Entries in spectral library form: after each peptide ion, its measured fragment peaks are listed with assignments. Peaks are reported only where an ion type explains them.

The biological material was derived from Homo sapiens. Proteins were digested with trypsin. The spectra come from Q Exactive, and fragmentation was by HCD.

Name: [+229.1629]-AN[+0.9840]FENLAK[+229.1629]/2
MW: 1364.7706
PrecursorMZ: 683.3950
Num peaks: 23
120.081 9 immonium F
230.170 100 whole tag
273.212 17 a1
301.207 12 b1
376.276 48 y1
416.235 48 b2
447.313 23 y2
535.309 3 a3
560.397 4 y3
563.303 9 b3
664.353 3 a4
674.439 12 y4
674.882 10 precursor-NH3++
692.341 19 b4
778.396 3 a5
789.360 2 b5-NH3
803.485 6 y5
806.389 36 b5
891.479 12 a6
919.476 20 b6
950.553 17 y6
990.508 12 b7
1065.575 8 y7
Conf.: 99%

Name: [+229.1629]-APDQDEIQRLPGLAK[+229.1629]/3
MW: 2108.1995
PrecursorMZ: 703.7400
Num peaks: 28
155.081 3 internal PG
213.087 6 internal PD
230.170 100 whole tag
268.165 4 internal LPG
273.212 52 a1
301.207 67 b1
341.145 6 internal PDQ
376.275 35 y1
447.312 25 y2
456.172 10 internal PDQD
513.287 37 b3
560.396 9 y3
585.214 7 internal PDQDE
612.902 17 y9++
617.419 20 y4
641.832 22 b9++
677.424 34 y10++
714.471 74 y5
756.371 31 b5
798.967 29 y12++
827.553 19 y6
831.958 3 b13++
856.480 3 y13++
885.415 31 b6
905.006 45 y14++
998.501 9 b7
1126.561 7 b8
1265.636 4 b9-NH3
Conf.: 99%

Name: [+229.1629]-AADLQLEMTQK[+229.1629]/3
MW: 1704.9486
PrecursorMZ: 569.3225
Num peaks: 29
205.101 1 internal MT-CO
215.139 1 internal LE-CO
230.113 2 internal TQ
230.170 37 whole tag
233.096 4 internal MT
242.150 3 internal LQ
243.134 7 internal LE
244.158 3 y2-NH3++
273.212 3 a1
301.208 7 b1
372.244 7 b2
376.276 52 y1
486.324 4 y2-H2O
487.272 100 b3
487.307 11 y2-NH3
504.335 22 y2
572.360 3 a4
600.355 40 b4
605.382 26 y3
700.419 9 a5
718.411 3 y4-H2O
728.414 67 b5
736.423 15 y4
813.501 3 a6
841.499 8 b6
847.456 5 y5-H2O
865.464 6 y5
942.543 3 a7
970.540 11 b7
Conf.: 99%

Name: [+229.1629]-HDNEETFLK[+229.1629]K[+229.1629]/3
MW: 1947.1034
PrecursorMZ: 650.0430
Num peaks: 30
120.081 3 immonium F
184.118 2 b1++
230.170 100 whole tag
339.235 9 a1
363.174 3 b4++
367.229 13 b1
376.276 29 y1
482.256 30 b2
497.346 6 y4++
547.870 8 y5++
596.299 5 b3
644.037 2 precursor-H2O+++
676.910 2 y7++
697.347 2 a4
724.927 2 y8-H2O++
725.341 8 b4
733.535 11 y2
733.933 14 y8++
786.925 5 b9++
791.447 17 y9++
826.387 2 a5
846.615 8 y3
854.386 8 b5
937.425 3 b6-H2O
955.431 4 b6
993.683 5 y4
1094.729 8 y5
1102.499 7 b7
1215.584 7 b8
1581.885 2 y9
Conf.: 99%

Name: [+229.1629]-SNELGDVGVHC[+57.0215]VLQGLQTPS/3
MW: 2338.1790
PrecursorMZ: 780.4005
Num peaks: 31
171.113 8 internal LG
185.092 3 y2-H2O
199.108 9 internal TP
203.103 100 y2
212.103 9 internal QT-H2O
230.114 8 internal QT
230.170 45 whole tag
232.112 3 internal C[+57.0215]V-CO
242.150 3 internal LQ
260.107 5 internal C[+57.0215]V
286.140 3 y3-H2O
298.097 10 internal HC[+57.0215]
299.171 4 internal LQG
304.151 18 y3
317.202 4 b1
431.244 3 b2
560.289 21 b3
610.319 9 b10-H2O++
619.322 43 b10++
673.372 11 b4
690.828 4 b11-NH3++
699.338 76 b11++
748.872 47 b12++
805.413 30 b13++
845.419 51 b6
869.442 16 b14++
897.955 17 b15++
944.487 12 b7
1001.510 38 b8
1072.584 11 a9
1100.579 56 b9
Conf.: 99%

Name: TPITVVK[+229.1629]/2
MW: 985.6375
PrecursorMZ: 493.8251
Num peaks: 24
171.113 40 a2
173.128 8 internal TV-CO
181.097 3 b2-H2O
183.149 39 internal PI-CO
187.144 4 internal IT-CO
197.128 5 internal IT-H2O
199.108 33 b2
201.124 5 internal TV
211.144 15 internal PI
215.139 8 internal IT
230.170 44 whole tag
294.181 24 b3-H2O
312.191 22 b3
359.250 2 y1-NH3
376.275 89 y1
386.259 1 y5-NH3++
395.228 19 b4-H2O
413.239 9 b4
475.344 100 y2
574.412 52 y3
657.450 5 y4-H2O
675.460 92 y4
770.531 3 y5-H2O
788.544 24 y5
Conf.: 98%